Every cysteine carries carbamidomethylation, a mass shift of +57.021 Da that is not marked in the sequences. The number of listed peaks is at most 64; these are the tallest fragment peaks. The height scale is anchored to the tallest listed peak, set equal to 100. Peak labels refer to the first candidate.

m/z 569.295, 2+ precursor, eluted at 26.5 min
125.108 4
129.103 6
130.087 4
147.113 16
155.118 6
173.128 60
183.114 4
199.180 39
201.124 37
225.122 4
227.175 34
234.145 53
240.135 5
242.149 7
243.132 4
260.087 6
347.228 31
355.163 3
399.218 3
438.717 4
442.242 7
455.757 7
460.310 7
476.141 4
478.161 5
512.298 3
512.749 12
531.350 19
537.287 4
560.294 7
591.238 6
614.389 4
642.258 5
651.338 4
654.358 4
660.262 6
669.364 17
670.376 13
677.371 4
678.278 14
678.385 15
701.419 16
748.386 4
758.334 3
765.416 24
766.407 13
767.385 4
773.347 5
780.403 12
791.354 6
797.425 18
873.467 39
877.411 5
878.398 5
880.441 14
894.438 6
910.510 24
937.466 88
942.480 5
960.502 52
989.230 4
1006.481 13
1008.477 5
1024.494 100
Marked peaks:
- y1-H2O, 129.103
- y1-NH3, 130.087
- y1, 147.113
- a2, 173.128
- b2-H2O, 183.114
- internal LL-CO, 199.180
- b2, 201.124
- internal LL, 227.175
- y2, 234.145
- b3-H2O, 240.135
- internal SGD, 260.087
- y3, 347.228
- b4-H2O, 355.163
- y4, 460.310
- y10 2+, 512.749
- y5, 531.350
- parent-H2O 2+, 560.294
- y6-CH4SO, 614.389
- b7-H2O, 660.262
- b7, 678.278
- y6, 678.385
- y7-CH4SO, 701.419
- y7-NH3, 748.386
- y7, 765.416
- b8-H2O, 773.347
- b8, 791.354
- y9-CH4SO, 873.467
- y8, 880.441
- y9, 937.466
- y10-CH4SO, 960.502
- y10-H2O, 1006.481
- y10, 1024.494
Peptide call: LSGDSM[+15.9949]ALLSK (almost certain, 99%)
Monoisotopic mass: 1136.5747 Da; Share of listed intensity explained: 77%; Cleavages seen: 10 of 10; Source protein: WD repeat-containing protein WRAP73 (WRAP73, Q9P2S5); Stretches of unproven order: none

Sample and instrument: The sample under study is from Homo sapiens. Precursors were fragmented using HCD.